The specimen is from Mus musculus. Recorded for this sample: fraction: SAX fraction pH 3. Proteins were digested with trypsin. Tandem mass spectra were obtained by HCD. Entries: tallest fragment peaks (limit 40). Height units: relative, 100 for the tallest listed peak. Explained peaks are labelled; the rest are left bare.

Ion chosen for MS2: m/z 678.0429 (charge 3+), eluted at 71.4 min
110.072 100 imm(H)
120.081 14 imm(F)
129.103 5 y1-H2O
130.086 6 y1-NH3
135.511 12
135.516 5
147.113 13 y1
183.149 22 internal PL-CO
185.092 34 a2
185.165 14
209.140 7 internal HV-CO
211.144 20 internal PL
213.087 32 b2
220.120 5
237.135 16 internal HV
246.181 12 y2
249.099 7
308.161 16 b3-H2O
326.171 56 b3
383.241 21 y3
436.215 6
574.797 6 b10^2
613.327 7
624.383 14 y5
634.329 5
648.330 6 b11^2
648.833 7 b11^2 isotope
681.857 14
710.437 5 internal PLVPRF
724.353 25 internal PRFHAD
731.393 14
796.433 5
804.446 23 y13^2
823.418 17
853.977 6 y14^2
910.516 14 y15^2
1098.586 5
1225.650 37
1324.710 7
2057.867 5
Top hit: DPLVPRFHADFLLQHVK, 99%
Modifications: none
Monoisotopic mass: 2031.1054 Da
Precursor error: +0.7 ppm
Explained intensity: 75%
Organism: Mus musculus
Measured neutral mass: 2031.107 Da
Order taken from the database: D1-P2, P5-D10, L13-Q14